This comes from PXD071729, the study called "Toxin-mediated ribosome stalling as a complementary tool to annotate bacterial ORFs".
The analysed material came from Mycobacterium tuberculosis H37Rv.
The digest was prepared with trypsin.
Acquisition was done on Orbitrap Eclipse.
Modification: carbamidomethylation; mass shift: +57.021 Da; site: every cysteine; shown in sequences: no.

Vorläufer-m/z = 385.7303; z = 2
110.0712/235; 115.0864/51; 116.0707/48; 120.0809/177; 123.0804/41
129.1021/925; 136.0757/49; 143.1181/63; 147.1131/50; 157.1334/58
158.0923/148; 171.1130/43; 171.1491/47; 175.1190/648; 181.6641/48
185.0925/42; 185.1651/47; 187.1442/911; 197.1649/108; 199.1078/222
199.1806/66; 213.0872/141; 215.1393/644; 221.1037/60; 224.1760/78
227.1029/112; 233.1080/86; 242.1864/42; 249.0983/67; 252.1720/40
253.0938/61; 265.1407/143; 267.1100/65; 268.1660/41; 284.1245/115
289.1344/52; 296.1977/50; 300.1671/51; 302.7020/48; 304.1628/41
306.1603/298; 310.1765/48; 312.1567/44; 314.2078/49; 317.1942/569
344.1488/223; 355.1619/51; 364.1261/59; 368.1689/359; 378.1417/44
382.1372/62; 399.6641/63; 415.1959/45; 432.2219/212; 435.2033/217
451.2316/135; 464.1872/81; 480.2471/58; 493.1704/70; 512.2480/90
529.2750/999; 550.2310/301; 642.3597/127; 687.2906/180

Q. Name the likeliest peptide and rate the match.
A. KLPDAAR
Estimated confidence: very high
Next best: none

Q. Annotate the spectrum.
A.
mz,ion
175.1190,y1
317.1942,y3
432.2219,y4
529.2750,y5
265.1407,y5²⁺
642.3597,y6
242.1864,b2
158.0923,y1-NH3
300.1671,y3-NH3
415.1959,y4-NH3
512.2480,y5-NH3
224.1760,b2-H2O
284.1245,internal-PDA
355.1619,internal-PDAA

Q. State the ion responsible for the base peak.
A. m/z 529.2750 = y5; the last 5 residues (PDAAR), charge 1+.